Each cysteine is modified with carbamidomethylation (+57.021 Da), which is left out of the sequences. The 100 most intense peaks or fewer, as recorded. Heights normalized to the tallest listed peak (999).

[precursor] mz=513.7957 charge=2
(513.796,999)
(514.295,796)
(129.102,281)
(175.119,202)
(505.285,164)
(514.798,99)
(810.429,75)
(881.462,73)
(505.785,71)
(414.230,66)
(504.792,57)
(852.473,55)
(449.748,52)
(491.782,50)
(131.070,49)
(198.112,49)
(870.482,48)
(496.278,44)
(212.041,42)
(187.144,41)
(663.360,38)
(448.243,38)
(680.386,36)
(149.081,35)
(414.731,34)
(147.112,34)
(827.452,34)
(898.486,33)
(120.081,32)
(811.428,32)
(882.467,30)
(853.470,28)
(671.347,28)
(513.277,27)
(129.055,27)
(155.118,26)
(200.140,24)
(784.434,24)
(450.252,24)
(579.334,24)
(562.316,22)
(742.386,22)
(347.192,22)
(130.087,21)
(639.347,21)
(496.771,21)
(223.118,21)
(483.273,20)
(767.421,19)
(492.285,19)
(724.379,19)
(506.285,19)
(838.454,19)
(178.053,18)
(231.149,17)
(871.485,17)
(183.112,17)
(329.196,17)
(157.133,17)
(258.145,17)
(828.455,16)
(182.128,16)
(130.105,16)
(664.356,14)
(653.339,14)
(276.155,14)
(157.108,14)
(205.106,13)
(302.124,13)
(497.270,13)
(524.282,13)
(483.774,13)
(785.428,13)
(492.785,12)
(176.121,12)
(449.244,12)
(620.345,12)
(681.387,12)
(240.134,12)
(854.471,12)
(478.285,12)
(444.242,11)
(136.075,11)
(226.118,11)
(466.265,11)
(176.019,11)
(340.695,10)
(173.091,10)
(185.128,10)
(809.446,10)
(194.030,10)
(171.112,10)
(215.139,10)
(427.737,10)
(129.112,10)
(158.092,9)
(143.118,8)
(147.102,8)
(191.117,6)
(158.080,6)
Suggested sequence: KAFTTFRR - 99%
Mods: none
Chemical formula: C47H75N15O11
Monoisotopic mass: 1025.5770 Da
Precursor error: -0.2 ppm
Source protein: Inositol 1,4,5-trisphosphate-gated calcium channel ITPR1 (Itpr1, P11881)
Precursor neutral mass: 1025.577 Da
Order taken from the database: F6-R7
Labelled peaks: {"513.796": "precursor^2", "514.295": "precursor^2 isotope", "175.119": "y1", "505.285": "precursor-NH3^2", "514.798": "precursor^2 2nd isotope", "810.429": "y6-NH3", "881.462": "y7-NH3", "505.785": "precursor-NH3^2 isotope", "414.230": "y6^2", "504.792": "precursor-H2O^2", "852.473": "b7", "449.748": "y7^2", "663.360": "y5-NH3", "680.386": "y5", "414.731": "y6^2 isotope", "827.452": "y6", "898.486": "y7", "120.081": "immonium F", "811.428": "y6-NH3 isotope", "882.467": "y7-NH3 isotope", "853.470": "b7 isotope", "200.140": "b2", "450.252": "y7^2 isotope", "579.334": "y4", "506.285": "precursor-NH3^2 2nd isotope", "183.112": "b2-NH3", "329.196": "b3-H2O", "828.455": "y6 isotope", "182.128": "b2-H2O", "157.108": "y1-H2O", "176.121": "y1 isotope", "681.387": "y5 isotope", "854.471": "b7 2nd isotope", "478.285": "y3", "340.695": "y5^2", "809.446": "y6-H2O", "158.092": "y1-NH3"}

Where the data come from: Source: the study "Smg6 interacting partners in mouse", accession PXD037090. The sample was sourced from Mus musculus. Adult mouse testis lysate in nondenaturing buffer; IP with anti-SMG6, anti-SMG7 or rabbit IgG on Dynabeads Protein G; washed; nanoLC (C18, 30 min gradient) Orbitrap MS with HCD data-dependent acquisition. Proteolysis: trypsin. Note that the data were acquired on LTQ Orbitrap Elite with HCD fragmentation.